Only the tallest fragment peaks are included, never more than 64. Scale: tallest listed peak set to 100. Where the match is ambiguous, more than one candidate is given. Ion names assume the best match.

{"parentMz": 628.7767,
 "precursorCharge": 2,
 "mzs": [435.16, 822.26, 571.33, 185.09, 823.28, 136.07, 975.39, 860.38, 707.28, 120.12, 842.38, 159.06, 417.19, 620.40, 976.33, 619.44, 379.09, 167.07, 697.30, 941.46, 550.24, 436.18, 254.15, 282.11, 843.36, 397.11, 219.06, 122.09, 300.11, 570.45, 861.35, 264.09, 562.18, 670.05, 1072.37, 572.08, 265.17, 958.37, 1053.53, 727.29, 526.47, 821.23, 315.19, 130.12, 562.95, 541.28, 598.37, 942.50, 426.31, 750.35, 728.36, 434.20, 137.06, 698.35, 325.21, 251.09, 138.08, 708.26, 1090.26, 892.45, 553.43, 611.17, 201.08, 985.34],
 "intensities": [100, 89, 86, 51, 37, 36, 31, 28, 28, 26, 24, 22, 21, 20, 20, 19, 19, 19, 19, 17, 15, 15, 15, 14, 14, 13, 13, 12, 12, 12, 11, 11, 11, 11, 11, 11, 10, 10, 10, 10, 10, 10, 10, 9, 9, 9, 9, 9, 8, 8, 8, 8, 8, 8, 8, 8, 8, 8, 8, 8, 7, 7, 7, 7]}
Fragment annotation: y3 435.16, b6 822.26, y8 2+ 571.33, y1 185.09, b6 M+1 823.28, Imm-Y 136.07, y7 975.39, y6 860.38, b5 707.28, Imm-F 120.12, y6-H2O 842.38, y3-H2O 417.19, y7 M+1 976.33, b3-H2O 379.09, y1-H2O 167.07, y5 697.30, y4 550.24, y3 M+1 436.18, a2 or y2-H2O 254.15, b2 282.11, b3 397.11, y6 M+1 861.35, b2-H2O 264.09, b8 1072.37, y7-NH3 958.37, y5 M+1 698.35, b5 M+1 708.26, b7 985.34
Match: DR[+10.0083]DYFDYSR[+10.0083] (very strong)
Formula: C42[13C]12H73N7[15N]8O19
Backbone bonds with an ion: 8 of 8
From protein: Pre-mRNA-splicing factor CWC22 homolog (CWC22, Q9HCG8)
Organism: Homo sapiens
Measured neutral mass: 1255.539 Da

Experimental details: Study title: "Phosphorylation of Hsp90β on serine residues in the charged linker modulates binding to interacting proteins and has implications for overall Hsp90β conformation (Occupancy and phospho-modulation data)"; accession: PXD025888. The origin of the sample is Homo sapiens. Tandem mass spectra were obtained on Orbitrap Fusion. Fragments were measured at unit resolution, so match them within 0.5 m/z.